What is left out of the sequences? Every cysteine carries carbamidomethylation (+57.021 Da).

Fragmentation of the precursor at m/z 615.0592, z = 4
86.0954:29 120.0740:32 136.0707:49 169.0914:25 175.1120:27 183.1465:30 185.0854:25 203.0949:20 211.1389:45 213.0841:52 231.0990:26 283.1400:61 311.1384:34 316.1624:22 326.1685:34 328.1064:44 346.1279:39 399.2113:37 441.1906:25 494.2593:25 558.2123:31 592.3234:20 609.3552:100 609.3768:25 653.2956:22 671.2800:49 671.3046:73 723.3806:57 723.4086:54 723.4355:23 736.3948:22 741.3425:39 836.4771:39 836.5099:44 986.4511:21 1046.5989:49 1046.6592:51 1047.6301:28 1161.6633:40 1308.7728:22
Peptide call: TEDPDLPAFYFDPLINPISHR
Confidence: 99%
Alternatives: none close
Modified residues: none | Mass error: +2.6 ppm | Cleavages seen: 10 of 20 | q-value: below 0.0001 | Protein's organism: Homo sapiens | Neutral mass: 2456.208 Da
Ions assigned: 86.0954 [immonium L/I]; 213.0841 [b2-H2O]; 231.0990 [b2]; 346.1279 [b3]; 399.2113 [y3]; 494.2593 [internal PDLPA]; 558.2123 [b5]; 592.3234 [y5-NH3]; 609.3552 [y5]; 671.2800 [b6]; 723.3806 [y6]; 736.3948 [y12²⁺]; 836.4771 [y7]; 986.4511 [b9]; 1046.5989 [y9]

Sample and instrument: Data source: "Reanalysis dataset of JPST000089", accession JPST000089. This sample is of Homo sapiens origin. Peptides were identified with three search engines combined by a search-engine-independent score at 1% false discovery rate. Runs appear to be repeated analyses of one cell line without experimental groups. The sample: strain: TIG-120; material: dermal fibroblast cells. The proteins were cleaved with trypsin. Spectrometer: TripleTOF 5600.